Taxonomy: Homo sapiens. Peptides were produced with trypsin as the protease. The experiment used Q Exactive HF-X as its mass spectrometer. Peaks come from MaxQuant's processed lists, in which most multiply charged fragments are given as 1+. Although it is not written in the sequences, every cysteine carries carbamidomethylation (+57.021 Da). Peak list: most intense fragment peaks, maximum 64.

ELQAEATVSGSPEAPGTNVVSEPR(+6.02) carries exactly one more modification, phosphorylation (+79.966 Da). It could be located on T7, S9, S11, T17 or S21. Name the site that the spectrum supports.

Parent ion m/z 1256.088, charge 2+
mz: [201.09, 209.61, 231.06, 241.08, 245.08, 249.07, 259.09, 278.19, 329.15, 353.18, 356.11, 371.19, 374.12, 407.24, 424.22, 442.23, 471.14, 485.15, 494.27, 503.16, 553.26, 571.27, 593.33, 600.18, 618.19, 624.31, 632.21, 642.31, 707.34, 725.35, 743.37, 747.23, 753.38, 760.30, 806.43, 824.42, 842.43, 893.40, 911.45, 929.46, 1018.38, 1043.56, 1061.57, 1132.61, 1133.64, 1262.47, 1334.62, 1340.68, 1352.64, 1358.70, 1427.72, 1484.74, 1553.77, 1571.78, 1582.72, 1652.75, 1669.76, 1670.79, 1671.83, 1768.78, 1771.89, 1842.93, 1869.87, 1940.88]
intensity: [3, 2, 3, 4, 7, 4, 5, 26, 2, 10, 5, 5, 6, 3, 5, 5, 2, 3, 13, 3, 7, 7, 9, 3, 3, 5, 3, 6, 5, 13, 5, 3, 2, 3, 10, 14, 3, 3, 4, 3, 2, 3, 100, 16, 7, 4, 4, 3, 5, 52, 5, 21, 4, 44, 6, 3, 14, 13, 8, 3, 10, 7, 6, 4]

Assigned site S11: ELQAEATVSGS(+79.97)PEAPGTNVVSEPR(+6.02). The observation of b9 at 929.46 and y15 at 1582.72 is consistent with S11 and inconsistent with S9. Modification at S11 explains b9 at 929.46, y15 at 1582.72 and y16 at 1669.76; modification at T7 does not. A modification at S11 accounts for y10 at 1061.57, y11 at 1132.61 and y13 at 1358.70, whereas one at T17 does not.

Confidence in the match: 0.99
Fragment annotation: 201.09: int. AE, 278.19: y2, 329.15: int. QAE, 353.18: b3-18, 371.19: b3, 407.24: y3, 424.22: b4-18, 442.23: b4, 494.27: y4, 553.26: b5-18, 571.27: b5, 593.33: y5, 642.31: b6, 725.35: b7-18, 743.37: b7, 824.42: b8-18, 842.43: b8, 911.45: b9-18, 929.46: b9, 1043.56: y10-18, 1061.57: y10, 1132.61: y11, 1340.68: y13-18, 1352.64: b14-98, 1358.70: y13, 1427.72: y14-98, 1484.74: y15-98, 1571.78: y16-98, 1582.72: y15, 1652.75: y16-17, 1669.76: y16, 1771.89: y18-98, 1842.93: y19-98, 1869.87: y18